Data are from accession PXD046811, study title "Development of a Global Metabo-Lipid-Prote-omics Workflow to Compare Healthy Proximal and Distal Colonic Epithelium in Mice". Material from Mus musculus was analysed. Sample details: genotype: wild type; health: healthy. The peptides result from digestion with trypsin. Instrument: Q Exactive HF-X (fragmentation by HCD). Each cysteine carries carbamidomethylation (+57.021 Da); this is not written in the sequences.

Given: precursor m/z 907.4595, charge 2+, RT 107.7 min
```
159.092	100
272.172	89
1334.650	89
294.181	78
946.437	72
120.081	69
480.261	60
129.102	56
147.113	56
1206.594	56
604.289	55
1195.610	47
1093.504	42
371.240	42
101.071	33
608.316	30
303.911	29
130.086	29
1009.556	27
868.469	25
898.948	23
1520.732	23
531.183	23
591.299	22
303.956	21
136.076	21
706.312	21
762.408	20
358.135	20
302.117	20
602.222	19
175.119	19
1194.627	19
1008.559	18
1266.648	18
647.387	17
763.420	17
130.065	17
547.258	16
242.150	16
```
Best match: GRFQDNLDFIQWFK
Est. probability: 0.99
Chemical formula: C86H120N22O22 | Calculated mass: 1812.8948 Da | Explained intensity: 66% | Backbone bonds with an ion: 7 of 13 | Source protein: Microtubule-associated protein RP/EB family member 2 (Mapre2, Q8R001) | Taxon: Mus musculus | Precursor neutral mass: 1812.904 Da
Fragment assignments: {"147.11": "y1", "294.18": "y2", "480.26": "y3", "608.32": "y4", "868.47": "y6", "604.29": "b5", "946.44": "b8", "1093.50": "b9", "547.26": "b9^2", "1206.59": "b10", "1334.65": "b11", "1520.73": "b12", "129.10": "y1-H2O", "130.09": "y1-NH3", "591.30": "y4-NH3", "898.95": "precursor-NH3^2", "242.15": "internal-IQ", "358.14": "internal-QDN", "101.07": "Q immonium", "120.08": "F immonium", "159.09": "W immonium"}